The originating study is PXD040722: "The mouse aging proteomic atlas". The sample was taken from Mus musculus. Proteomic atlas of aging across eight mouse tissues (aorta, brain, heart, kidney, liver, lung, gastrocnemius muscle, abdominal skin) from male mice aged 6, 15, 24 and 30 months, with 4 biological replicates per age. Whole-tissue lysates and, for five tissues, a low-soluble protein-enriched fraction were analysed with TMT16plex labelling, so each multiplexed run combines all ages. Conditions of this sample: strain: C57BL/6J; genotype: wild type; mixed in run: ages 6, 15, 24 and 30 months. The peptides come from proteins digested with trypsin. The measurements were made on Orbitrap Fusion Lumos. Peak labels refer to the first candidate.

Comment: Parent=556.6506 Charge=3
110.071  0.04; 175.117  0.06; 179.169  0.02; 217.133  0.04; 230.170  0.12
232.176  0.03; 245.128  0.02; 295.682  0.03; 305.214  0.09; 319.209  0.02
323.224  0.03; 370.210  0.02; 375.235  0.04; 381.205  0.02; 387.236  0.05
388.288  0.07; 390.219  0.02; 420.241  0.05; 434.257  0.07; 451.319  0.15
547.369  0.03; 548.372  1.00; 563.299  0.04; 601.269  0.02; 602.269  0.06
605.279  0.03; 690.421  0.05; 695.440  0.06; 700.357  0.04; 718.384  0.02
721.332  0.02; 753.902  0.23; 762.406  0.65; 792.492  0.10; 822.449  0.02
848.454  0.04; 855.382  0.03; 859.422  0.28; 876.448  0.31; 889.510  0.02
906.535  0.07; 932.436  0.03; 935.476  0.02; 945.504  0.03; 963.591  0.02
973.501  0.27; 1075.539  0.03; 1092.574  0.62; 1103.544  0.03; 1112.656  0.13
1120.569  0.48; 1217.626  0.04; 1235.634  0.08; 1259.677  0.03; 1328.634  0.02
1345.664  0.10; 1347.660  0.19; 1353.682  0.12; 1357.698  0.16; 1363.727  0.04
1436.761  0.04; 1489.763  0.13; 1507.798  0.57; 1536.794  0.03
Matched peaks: y1 at 451.32, y2 at 548.37, y3 at 695.44, y4 at 792.49, y5 at 906.54, b1 at 434.26, b2(2+) at 295.68, b4 at 762.41, b5 at 876.45, b6 at 973.50, b7 at 1120.57, b8 at 1217.63, y5-NH3 at 889.51, b5-NH3 at 859.42, b7-NH3 at 1103.54, a5 at 848.45, a6 at 945.50, a7 at 1092.57, int. PF-CO at 217.13, int. PF at 245.13, whole tag at 305.21
Proposed peptide: [+304.2071]-ERGDNPFPK[+304.2071]
Chance of being right: 0.99
Mods: a TMTpro tag on the N-terminus and a TMTpro tag on K9
Elemental formula: C62[13C]14H120N16[15N]4O21
Calculated mass: 1666.9288 Da
Precursor mass error: +0.7 ppm
Cleavages seen: 7 of 8
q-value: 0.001
Protein: Aldo-keto reductase family 1 member A1 (Akr1a1, Q9JII6)
Organism: Mus musculus
Measured neutral mass: 1666.930 Da
Order not fixed by the main ion series: G3-D4